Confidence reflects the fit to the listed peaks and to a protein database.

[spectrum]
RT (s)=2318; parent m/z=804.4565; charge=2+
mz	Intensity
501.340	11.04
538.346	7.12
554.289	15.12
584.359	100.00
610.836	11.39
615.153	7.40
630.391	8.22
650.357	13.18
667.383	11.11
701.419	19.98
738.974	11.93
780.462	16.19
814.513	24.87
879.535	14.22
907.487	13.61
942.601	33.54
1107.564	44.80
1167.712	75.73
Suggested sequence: [Gln->pyro-Glu]-QSLEPQKIAELVAAK (99%)
Modified residues: cyclisation to pyroglutamate on the N-terminus
Monoisotopic mass: 1606.8930 Da
Mass error: +3.4 ppm
Share of listed intensity explained: 84%
Cleavages seen: 7 of 14
Precursor neutral mass: 1606.898 Da
Stretches of unproven order: Q1-E4, P5-Q6, V12-K15
Peak labels:
m/z 501.340: y(5)
m/z 630.391: y(6)
m/z 701.419: y(7)
m/z 814.513: y(8)
m/z 942.601: y(9)
m/z 1167.712: y(11)
m/z 584.359: y(11)^2
m/z 907.487: b(8)
m/z 1107.564: b(10)
m/z 554.289: b(10)^2
m/z 610.836: b(11)^2
m/z 667.383: internal PQKIAE

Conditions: Organism: Arabidopsis thaliana. Experimental condition: strain: Col-0; time: 2.5 weeks growth; medium: soil, 16 hour photoperiod. Digestion enzyme: trypsin. The instrument used was Q Exactive.